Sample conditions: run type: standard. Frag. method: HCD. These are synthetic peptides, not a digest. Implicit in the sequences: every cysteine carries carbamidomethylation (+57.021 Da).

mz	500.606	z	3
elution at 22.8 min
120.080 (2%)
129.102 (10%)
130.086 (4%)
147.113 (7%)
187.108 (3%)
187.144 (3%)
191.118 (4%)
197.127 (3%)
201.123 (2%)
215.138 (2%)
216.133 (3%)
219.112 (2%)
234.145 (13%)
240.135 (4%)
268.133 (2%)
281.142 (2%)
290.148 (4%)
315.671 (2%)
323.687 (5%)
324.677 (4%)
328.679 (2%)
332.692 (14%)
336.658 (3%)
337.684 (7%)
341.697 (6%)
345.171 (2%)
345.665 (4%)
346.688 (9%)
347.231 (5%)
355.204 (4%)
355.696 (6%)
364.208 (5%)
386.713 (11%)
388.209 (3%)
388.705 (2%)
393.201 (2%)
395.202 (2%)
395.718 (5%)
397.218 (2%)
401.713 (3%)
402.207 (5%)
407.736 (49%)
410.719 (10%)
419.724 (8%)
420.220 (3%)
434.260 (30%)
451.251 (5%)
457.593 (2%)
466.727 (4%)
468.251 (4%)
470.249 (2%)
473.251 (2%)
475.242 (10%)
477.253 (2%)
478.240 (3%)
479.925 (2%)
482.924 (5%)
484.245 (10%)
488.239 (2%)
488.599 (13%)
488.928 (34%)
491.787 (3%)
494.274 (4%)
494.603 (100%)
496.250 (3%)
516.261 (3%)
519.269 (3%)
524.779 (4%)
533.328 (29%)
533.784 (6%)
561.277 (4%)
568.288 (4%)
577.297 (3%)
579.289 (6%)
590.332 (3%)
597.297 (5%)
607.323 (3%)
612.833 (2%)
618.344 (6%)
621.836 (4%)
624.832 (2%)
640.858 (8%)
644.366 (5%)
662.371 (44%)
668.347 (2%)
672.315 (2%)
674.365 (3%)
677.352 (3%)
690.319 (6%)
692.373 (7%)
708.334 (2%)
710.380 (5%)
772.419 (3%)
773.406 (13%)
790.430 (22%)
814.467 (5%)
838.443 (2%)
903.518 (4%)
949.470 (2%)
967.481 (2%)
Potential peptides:
#1 EKHTTLQEVSLSK (0.99)
Molecular formula: C64H110N18O23
Explained intensity: 63%
Bond coverage: 12 of 12
Measured neutral mass: 1498.796 Da
Peaks accounted for: 129.102 y1-H2O | 130.086 y1-NH3 | 147.113 y1 | 187.108 internal-VS | 187.144 internal-TL-CO | 197.127 internal-TL-H2O | 201.123 internal-SL | 215.138 internal-TL | 216.133 y2-H2O | 234.145 y2 | 240.135 b2-H2O | 290.148 b5-H2O++ | 346.688 b6-H2O++ | 347.231 y3 | 355.696 b6++ | 386.713 y7-H2O++ | 395.202 b3 | 395.718 y7++ | 410.719 b7-H2O++ | 419.724 b7++ | 434.260 y4 | 457.593 y12+++ | 475.242 b8-H2O++ | 478.240 b4-H2O | 484.245 b8++ | 494.274 y9-NH3++ | 494.603 precursor-H2O+++ | 496.250 b4 | 524.779 b9-H2O++ | 533.328 y5 | 533.784 b9++ | 568.288 b10-H2O++ | 577.297 b10++ | 579.289 b5-H2O | 597.297 b5 | 612.833 y11-H2O++ | 621.836 y11++ | 624.832 b11-H2O++ | 644.366 y6-H2O | 662.371 y6 | 668.347 b12-H2O++ | 677.352 b12++ | 692.373 b6-H2O | 710.380 b6 | 772.419 y7-H2O | 773.406 y7-NH3 | 790.430 y7 | 838.443 b7 | 903.518 y8 | 949.470 b8-H2O | 967.481 b8